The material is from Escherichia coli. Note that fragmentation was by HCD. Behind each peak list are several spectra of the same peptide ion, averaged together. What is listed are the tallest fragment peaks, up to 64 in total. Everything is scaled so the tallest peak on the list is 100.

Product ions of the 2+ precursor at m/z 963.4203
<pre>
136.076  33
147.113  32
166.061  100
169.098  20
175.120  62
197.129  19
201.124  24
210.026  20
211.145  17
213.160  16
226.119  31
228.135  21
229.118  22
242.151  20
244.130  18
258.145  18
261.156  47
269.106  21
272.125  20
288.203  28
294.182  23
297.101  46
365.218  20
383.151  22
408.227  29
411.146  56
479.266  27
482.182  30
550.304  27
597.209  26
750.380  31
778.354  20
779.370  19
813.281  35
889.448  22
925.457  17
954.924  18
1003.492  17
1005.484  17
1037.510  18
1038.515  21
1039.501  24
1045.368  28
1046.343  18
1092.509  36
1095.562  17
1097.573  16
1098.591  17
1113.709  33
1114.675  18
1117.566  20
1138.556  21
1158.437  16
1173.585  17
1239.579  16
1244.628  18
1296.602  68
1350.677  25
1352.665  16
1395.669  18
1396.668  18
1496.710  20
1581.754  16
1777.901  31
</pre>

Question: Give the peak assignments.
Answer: y1 at 147.113 | y2 at 261.156 | y3 at 408.227 | y4 at 479.266 | y5 at 550.304 | y7 at 750.380 | b1 at 166.061 | b2 at 297.101 | b3 at 411.146 | b4 at 482.182 | b5 at 597.209 | b7 at 813.281 | y2-NH3 at 244.130 | b9-H2O at 1045.368 | a2 at 269.106 | a3 at 383.151 | internal SI at 201.124 | internal AEA at 272.125 | imm. Y at 136.076

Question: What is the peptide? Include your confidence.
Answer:
- (+27.99)-HMNADTDYSIAEAAFNK, probability 99%

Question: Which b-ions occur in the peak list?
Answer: b1, b2, b3, b4, b5 and b7.

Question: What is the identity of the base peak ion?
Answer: The annotation at m/z 166.061 is b1, which stands for the first residue (H), charge 1+.

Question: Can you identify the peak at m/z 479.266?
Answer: That's y4 at m/z 479.266, in other words the last 4 residues (AFNK), charge 1+.

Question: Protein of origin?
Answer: Maltose/maltodextrin-binding periplasmic protein (malE, P0AEX9), residues 229 to 245.